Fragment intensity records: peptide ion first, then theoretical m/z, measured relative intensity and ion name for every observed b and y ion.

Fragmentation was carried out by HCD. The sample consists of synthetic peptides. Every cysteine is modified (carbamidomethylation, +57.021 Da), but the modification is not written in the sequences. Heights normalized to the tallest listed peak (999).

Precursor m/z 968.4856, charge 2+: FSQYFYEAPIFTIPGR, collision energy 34
ion at 175.119, 498 = y(1);
ion at 232.140, 58 = y(2);
ion at 235.108, 74 = b(2);
ion at 329.193, 881 = y(3);
ion at 363.166, 209 = b(3);
ion at 442.277, 160 = y(4);
ion at 543.325, 146 = y(5);
ion at 690.393, 112 = y(6);
ion at 900.530, 999 = y(8);
ion at 971.567, 725 = y(9);
ion at 1100.610, 614 = y(10);
ion at 1263.673, 913 = y(11);
ion at 1410.742, 651 = y(12);
ion at 1573.805, 282 = y(13)

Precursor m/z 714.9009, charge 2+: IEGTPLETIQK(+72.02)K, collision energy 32
ion at 147.113, 130 = y(1);
ion at 243.134, 671 = b(2);
ion at 300.155, 243 = b(3);
ion at 347.229, 144 = y(2);
ion at 401.203, 132 = b(4);
ion at 466.277, 25 = y(7)^2+;
ion at 475.287, 107 = y(3);
ion at 498.256, 36 = b(5);
ion at 514.803, 289 = y(8)^2+;
ion at 565.327, 37 = y(9)^2+;
ion at 588.372, 73 = y(4);
ion at 611.340, 5 = b(6);
ion at 658.359, 47 = y(11)^2+;
ion at 689.419, 151 = y(5);
ion at 818.462, 154 = y(6);
ion at 841.430, 3 = b(8);
ion at 931.546, 71 = y(7);
ion at 1028.599, 999 = y(8);
ion at 1082.573, 21 = b(10);
ion at 1129.646, 31 = y(9);
ion at 1186.668, 270 = y(10);
ion at 1282.689, 3 = b(11);
ion at 1315.710, 31 = y(11)

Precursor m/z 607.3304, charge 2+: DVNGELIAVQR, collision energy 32
ion at 175.119, 224 = y(1);
ion at 215.103, 549 = b(2);
ion at 293.687, 5 = y(5)^2+;
ion at 303.178, 237 = y(2);
ion at 329.146, 143 = b(3);
ion at 350.229, 12 = y(6)^2+;
ion at 386.167, 110 = b(4);
ion at 402.246, 285 = y(3);
ion at 414.751, 2 = y(7)^2+;
ion at 473.283, 999 = y(4);
ion at 500.283, 3 = y(9)^2+;
ion at 515.210, 95 = b(5);
ion at 586.367, 842 = y(5);
ion at 628.294, 47 = b(6);
ion at 699.451, 812 = y(6);
ion at 741.378, 23 = b(7);
ion at 812.415, 8 = b(8);
ion at 828.494, 216 = y(7);
ion at 885.515, 581 = y(8);
ion at 911.483, 2 = b(9);
ion at 999.558, 554 = y(9);
ion at 1039.542, 3 = b(10)

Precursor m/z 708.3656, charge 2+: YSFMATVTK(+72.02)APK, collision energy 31
ion at 147.113, 164 = y(1);
ion at 244.166, 589 = y(2);
ion at 251.103, 677 = b(2);
ion at 315.203, 412 = y(3);
ion at 398.171, 327 = b(3);
ion at 408.745, 13 = y(7)^2+;
ion at 515.319, 156 = y(4);
ion at 551.268, 33 = b(9)^2+;
ion at 583.318, 15 = y(10)^2+;
ion at 600.249, 20 = b(5);
ion at 616.366, 477 = y(5);
ion at 715.435, 319 = y(6);
ion at 816.483, 653 = y(7);
ion at 887.520, 999 = y(8);
ion at 1018.560, 440 = y(9);
ion at 1165.629, 155 = y(10);
ion at 1252.661, 61 = y(11)

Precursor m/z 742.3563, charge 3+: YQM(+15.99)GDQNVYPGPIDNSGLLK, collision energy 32
ion at 147.113, 275 = y(1);
ion at 187.144, 73 = y(3)^2+;
ion at 260.197, 91 = y(2);
ion at 292.129, 136 = b(2);
ion at 430.302, 26 = y(4);
ion at 439.165, 47 = b(3);
ion at 478.774, 466 = y(9)^2+;
ion at 496.186, 27 = b(4);
ion at 507.285, 32 = y(10)^2+;
ion at 517.334, 34 = y(5);
ion at 555.811, 698 = y(11)^2+;
ion at 611.213, 168 = b(5);
ion at 631.377, 136 = y(6);
ion at 637.343, 79 = y(12)^2+;
ion at 739.272, 169 = b(6);
ion at 746.404, 151 = y(7);
ion at 853.315, 519 = b(7);
ion at 859.488, 19 = y(8);
ion at 952.383, 414 = b(8);
ion at 956.541, 194 = y(9);
ion at 1013.563, 228 = y(10);
ion at 1031.499, 17 = y(19)^2+;
ion at 1110.615, 999 = y(11);
ion at 1115.446, 44 = b(9);
ion at 1212.499, 20 = b(10);
ion at 1269.521, 34 = b(11);
ion at 1273.679, 47 = y(12)

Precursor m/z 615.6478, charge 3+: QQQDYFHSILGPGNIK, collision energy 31
ion at 147.113, 630 = y(1);
ion at 216.134, 95 = y(4)^2+;
ion at 257.124, 91 = b(2);
ion at 260.197, 195 = y(2);
ion at 264.661, 104 = y(5)^2+;
ion at 293.171, 160 = y(6)^2+;
ion at 349.713, 54 = y(7)^2+;
ion at 374.240, 31 = y(3);
ion at 406.255, 22 = y(8)^2+;
ion at 431.261, 74 = y(4);
ion at 474.204, 26 = b(7)^2+;
ion at 517.720, 41 = b(8)^2+;
ion at 518.301, 18 = y(10)^2+;
ion at 528.314, 609 = y(5);
ion at 585.336, 999 = y(6);
ion at 591.835, 72 = y(11)^2+;
ion at 673.367, 182 = y(12)^2+;
ion at 698.420, 537 = y(7);
ion at 730.880, 258 = y(13)^2+;
ion at 736.352, 51 = b(13)^2+;
ion at 794.910, 82 = y(14)^2+;
ion at 810.342, 19 = b(6);
ion at 811.504, 342 = y(8);
ion at 898.536, 419 = y(9);
ion at 1035.595, 100 = y(10);
ion at 1260.601, 17 = b(10);
ion at 1317.622, 55 = b(11)

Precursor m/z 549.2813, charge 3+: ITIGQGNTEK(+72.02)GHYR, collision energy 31
ion at 175.119, 999 = y(1);
ion at 215.139, 525 = b(2);
ion at 238.124, 16 = y(3)^2+;
ion at 328.223, 5 = b(3);
ion at 338.182, 260 = y(2);
ion at 366.693, 39 = y(5)^2+;
ion at 385.245, 5 = b(4);
ion at 475.241, 110 = y(3);
ion at 481.738, 46 = y(7)^2+;
ion at 513.303, 15 = b(5);
ion at 538.760, 84 = y(8)^2+;
ion at 567.270, 245 = y(9)^2+;
ion at 570.325, 6 = b(6);
ion at 631.300, 53 = y(10)^2+;
ion at 659.810, 580 = y(11)^2+;
ion at 684.367, 6 = b(7);
ion at 716.352, 237 = y(12)^2+;
ion at 732.379, 247 = y(5);
ion at 736.362, 160 = b(13)^2+;
ion at 766.876, 192 = y(13)^2+;
ion at 861.421, 287 = y(6);
ion at 914.458, 23 = b(9);
ion at 962.469, 130 = y(7);
ion at 1076.512, 68 = y(8);
ion at 1133.533, 361 = y(9);
ion at 1318.613, 82 = y(11)

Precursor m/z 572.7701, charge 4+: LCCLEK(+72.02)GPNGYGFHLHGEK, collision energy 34
ion at 147.113, 665 = y(1);
ion at 274.122, 57 = b(2);
ion at 276.155, 126 = y(2);
ion at 333.177, 616 = y(3);
ion at 360.693, 129 = y(6)^2+;
ion at 452.555, 200 = y(12)^3+;
ion at 462.738, 218 = y(8)^2+;
ion at 470.236, 731 = y(4);
ion at 544.270, 116 = y(9)^2+;
ion at 572.780, 999 = y(10)^2+;
ion at 583.320, 431 = y(5);
ion at 629.802, 512 = y(11)^2+;
ion at 678.328, 526 = y(12)^2+;
ion at 706.839, 570 = y(13)^2+;
ion at 720.379, 415 = y(6);
ion at 806.897, 99 = y(14)^2+;
ion at 867.447, 158 = y(7);
ion at 924.469, 857 = y(8);
ion at 1087.532, 191 = y(9);
ion at 1144.553, 474 = y(10);
ion at 1258.596, 314 = y(11)

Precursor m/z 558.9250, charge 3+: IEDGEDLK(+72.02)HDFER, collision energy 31
ion at 175.119, 126 = y(1);
ion at 243.134, 999 = b(2);
ion at 304.162, 10 = y(2);
ion at 352.162, 15 = y(5)^2+;
ion at 358.161, 218 = b(3);
ion at 415.182, 39 = b(4);
ion at 451.230, 31 = y(3);
ion at 452.220, 70 = y(6)^2+;
ion at 508.762, 21 = y(7)^2+;
ion at 544.225, 3 = b(5);
ion at 555.259, 1 = b(9)^2+;
ion at 566.257, 70 = y(4);
ion at 630.796, 6 = y(9)^2+;
ion at 659.252, 1 = b(6);
ion at 703.316, 72 = y(5);
ion at 716.821, 129 = y(11)^2+;
ion at 772.336, 60 = b(7);
ion at 781.342, 45 = y(12)^2+;
ion at 903.432, 29 = y(6);
ion at 1016.516, 5 = y(7);
ion at 1131.543, 9 = y(8);
ion at 1224.538, 2 = b(10);
ion at 1317.607, 1 = y(10)

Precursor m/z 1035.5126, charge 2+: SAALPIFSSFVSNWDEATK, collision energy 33
ion at 147.113, 40 = y(1);
ion at 159.076, 506 = b(2);
ion at 230.114, 999 = b(3);
ion at 248.160, 54 = y(2);
ion at 319.198, 69 = y(3);
ion at 343.198, 74 = b(4);
ion at 440.250, 76 = b(5);
ion at 448.240, 96 = y(4);
ion at 553.334, 20 = b(6);
ion at 563.267, 120 = y(5);
ion at 749.346, 113 = y(6);
ion at 863.389, 82 = y(7);
ion at 950.421, 317 = y(8);
ion at 1049.490, 154 = y(9);
ion at 1196.558, 110 = y(10);
ion at 1283.590, 151 = y(11);
ion at 1370.622, 191 = y(12);
ion at 1517.691, 221 = y(13);
ion at 1630.775, 39 = y(14);
ion at 1727.828, 200 = y(15)

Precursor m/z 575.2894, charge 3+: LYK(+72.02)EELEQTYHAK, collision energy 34
ion at 147.113, 241 = y(1);
ion at 178.108, 20 = y(3)^2+;
ion at 218.150, 510 = y(2);
ion at 239.139, 26 = b(3)^2+;
ion at 259.640, 24 = y(4)^2+;
ion at 277.155, 198 = b(2);
ion at 310.164, 46 = y(5)^2+;
ion at 355.209, 999 = y(3);
ion at 374.193, 32 = y(6)^2+;
ion at 438.714, 39 = y(7)^2+;
ion at 477.271, 631 = b(3);
ion at 518.272, 565 = y(4);
ion at 606.313, 370 = b(4);
ion at 619.320, 967 = y(5);
ion at 624.299, 32 = y(10)^2+;
ion at 724.357, 209 = y(11)^2+;
ion at 735.356, 552 = b(5);
ion at 747.378, 811 = y(6);
ion at 805.888, 64 = y(12)^2+;
ion at 848.440, 121 = b(6);
ion at 876.421, 672 = y(7);
ion at 989.505, 428 = y(8);
ion at 1118.548, 408 = y(9);
ion at 1247.590, 395 = y(10)

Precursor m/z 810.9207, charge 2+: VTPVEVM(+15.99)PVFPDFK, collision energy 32
ion at 147.113, 999 = y(1);
ion at 201.123, 462 = b(2);
ion at 294.181, 812 = y(2);
ion at 298.176, 460 = b(3);
ion at 397.245, 416 = b(4);
ion at 409.208, 192 = y(3);
ion at 498.747, 39 = y(8)^2+;
ion at 506.261, 737 = y(4);
ion at 526.287, 595 = b(5);
ion at 625.356, 77 = b(6);
ion at 653.329, 332 = y(5);
ion at 662.336, 16 = y(11)^2+;
ion at 710.863, 88 = y(12)^2+;
ion at 761.387, 117 = y(13)^2+;
ion at 849.451, 768 = y(7);
ion at 869.444, 12 = b(8);
ion at 996.486, 420 = y(8);
ion at 1095.554, 242 = y(9);
ion at 1212.633, 32 = b(11);
ion at 1224.597, 414 = y(10);
ion at 1323.665, 110 = y(11);
ion at 1420.718, 10 = y(12);
ion at 1474.729, 287 = b(13)

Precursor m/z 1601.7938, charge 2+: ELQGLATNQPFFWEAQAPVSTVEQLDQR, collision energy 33
ion at 175.119, 175 = y(1);
ion at 303.178, 999 = y(2);
ion at 371.193, 71 = b(3);
ion at 418.204, 131 = y(3);
ion at 428.214, 114 = b(4);
ion at 531.289, 96 = y(4);
ion at 541.298, 53 = b(5);
ion at 612.335, 79 = b(6);
ion at 659.347, 222 = y(5);
ion at 788.390, 226 = y(6);
ion at 887.458, 121 = y(7);
ion at 955.484, 79 = b(9);
ion at 988.506, 107 = y(8);
ion at 1075.538, 233 = y(9);
ion at 1271.659, 861 = y(11);
ion at 1342.696, 355 = y(12);
ion at 1470.755, 128 = y(13);
ion at 1541.792, 150 = y(14);
ion at 1670.834, 103 = y(15);
ion at 1856.914, 130 = y(16)